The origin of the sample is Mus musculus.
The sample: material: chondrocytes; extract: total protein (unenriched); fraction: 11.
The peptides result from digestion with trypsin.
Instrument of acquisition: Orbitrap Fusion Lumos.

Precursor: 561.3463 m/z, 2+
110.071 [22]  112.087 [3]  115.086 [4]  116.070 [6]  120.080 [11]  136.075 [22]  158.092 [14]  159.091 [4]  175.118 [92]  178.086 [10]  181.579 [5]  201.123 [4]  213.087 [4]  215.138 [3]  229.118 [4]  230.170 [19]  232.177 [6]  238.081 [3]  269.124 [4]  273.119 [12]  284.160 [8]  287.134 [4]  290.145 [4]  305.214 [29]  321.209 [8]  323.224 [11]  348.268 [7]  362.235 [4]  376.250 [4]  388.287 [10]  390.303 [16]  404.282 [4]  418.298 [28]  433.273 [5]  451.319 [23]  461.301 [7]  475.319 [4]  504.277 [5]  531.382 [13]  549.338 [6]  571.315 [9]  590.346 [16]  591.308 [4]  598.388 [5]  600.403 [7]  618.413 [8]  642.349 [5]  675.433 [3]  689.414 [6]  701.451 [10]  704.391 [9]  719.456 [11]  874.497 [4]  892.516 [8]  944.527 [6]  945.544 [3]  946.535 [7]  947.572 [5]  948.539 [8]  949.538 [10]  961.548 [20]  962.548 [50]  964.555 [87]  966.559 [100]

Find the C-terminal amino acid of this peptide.
R, that is, arginine.

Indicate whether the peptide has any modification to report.
Yes, it carries a TMTpro tag on the N-terminus.

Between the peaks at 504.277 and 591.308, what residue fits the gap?
The observed gap, 87.031, agrees with the residue mass of serine (S), 87.032.

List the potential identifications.
[+304.2071]-ILSTIDR
Confidence: secure, 99%
Other contenders: none found

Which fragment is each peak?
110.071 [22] [?]  112.087 [3] [immonium R-17]  115.086 [4] [?]  116.070 [6] [?]  120.080 [11] [?]  136.075 [22] [?]  158.092 [14] [y1-17]  159.091 [4] [?]  175.118 [92] [y1]  178.086 [10] [?]  181.579 [5] [?]  201.123 [4] [?]  213.087 [4] [?]  215.138 [3] [?]  229.118 [4] [?]  230.170 [19] [?]  232.177 [6] [?]  238.081 [3] [?]  269.124 [4] [?]  273.119 [12] [y2-17]  284.160 [8] [?]  287.134 [4] [?]  290.145 [4] [y2]  305.214 [29] [tag ion]  321.209 [8] [?]  323.224 [11] [?]  348.268 [7] [?]  362.235 [4] [?]  376.250 [4] [?]  388.287 [10] [?]  390.303 [16] [a1]  404.282 [4] [?]  418.298 [28] [b1]  433.273 [5] [?]  451.319 [23] [?]  461.301 [7] [?]  475.319 [4] [?]  504.277 [5] [y4]  531.382 [13] [b2]  549.338 [6] [?]  571.315 [9] [?]  590.346 [16] [?]  591.308 [4] [y5]  598.388 [5] [?]  600.403 [7] [b3-18]  618.413 [8] [b3]  642.349 [5] [?]  675.433 [3] [?]  689.414 [6] [?]  701.451 [10] [b4-18]  704.391 [9] [y6]  719.456 [11] [b4]  874.497 [4] [?]  892.516 [8] [?]  944.527 [6] [?]  945.544 [3] [?]  946.535 [7] [?]  947.572 [5] [b6]  948.539 [8] [?]  949.538 [10] [?]  961.548 [20] [?]  962.548 [50] [?]  964.555 [87] [?]  966.559 [100] [?]

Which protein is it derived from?
26S proteasome regulatory subunit 6B (Psmc4, P54775), residues 115 to 121.